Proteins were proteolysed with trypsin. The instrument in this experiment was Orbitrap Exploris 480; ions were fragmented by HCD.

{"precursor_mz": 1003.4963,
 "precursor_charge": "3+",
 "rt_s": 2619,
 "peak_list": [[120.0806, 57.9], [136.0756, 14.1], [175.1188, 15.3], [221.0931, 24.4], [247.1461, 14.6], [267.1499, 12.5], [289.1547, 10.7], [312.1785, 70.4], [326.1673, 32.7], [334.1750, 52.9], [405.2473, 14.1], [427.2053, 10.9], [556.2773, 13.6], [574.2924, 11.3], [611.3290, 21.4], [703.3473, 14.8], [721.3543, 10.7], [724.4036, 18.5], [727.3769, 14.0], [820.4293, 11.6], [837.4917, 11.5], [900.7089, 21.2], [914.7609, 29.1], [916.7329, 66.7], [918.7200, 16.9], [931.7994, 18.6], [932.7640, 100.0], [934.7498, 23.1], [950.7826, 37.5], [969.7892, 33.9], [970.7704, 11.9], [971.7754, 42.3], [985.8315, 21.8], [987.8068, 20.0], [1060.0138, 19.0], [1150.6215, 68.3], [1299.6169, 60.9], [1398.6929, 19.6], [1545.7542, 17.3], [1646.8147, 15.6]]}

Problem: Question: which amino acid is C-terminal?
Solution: R, arginine.

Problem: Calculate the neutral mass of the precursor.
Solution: Result 3007.467 Da; calc: (m/z − 1.00728) × 3.

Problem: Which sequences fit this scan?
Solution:
1) YGLVFFYPLDFTFVC[+45.9877]PSELIALDHR - 99%

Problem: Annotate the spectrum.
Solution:
ion	m/z
immonium F	120.0806
immonium Y	136.0756
y(1)	175.1188
b(2)	221.0931
int VF	247.1461
y(2)	312.1785
b(3)	334.1750
y(3)	427.2053
y(5)	611.3290
int PLDFTF	721.3543
y(6)	724.4036
b(6)	727.3769
y(7)	837.4917
y(18)²⁺	1060.0138
y(10)	1150.6215
y(11)	1299.6169
y(12)	1398.6929
y(13)	1545.7542
y(14)	1646.8147

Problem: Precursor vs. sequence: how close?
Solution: Since the calculated m/z is 1003.4957, the error works out to +0.6 ppm.

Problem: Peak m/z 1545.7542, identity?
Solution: The signal at m/z 1545.7542 corresponds to y(13), namely the last 13 residues (FVCPSELIALDHR), charge 1+.

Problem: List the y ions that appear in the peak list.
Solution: y1, y2, y3, y5, y6, y7, y10, y11, y12, y13, y14 and y18.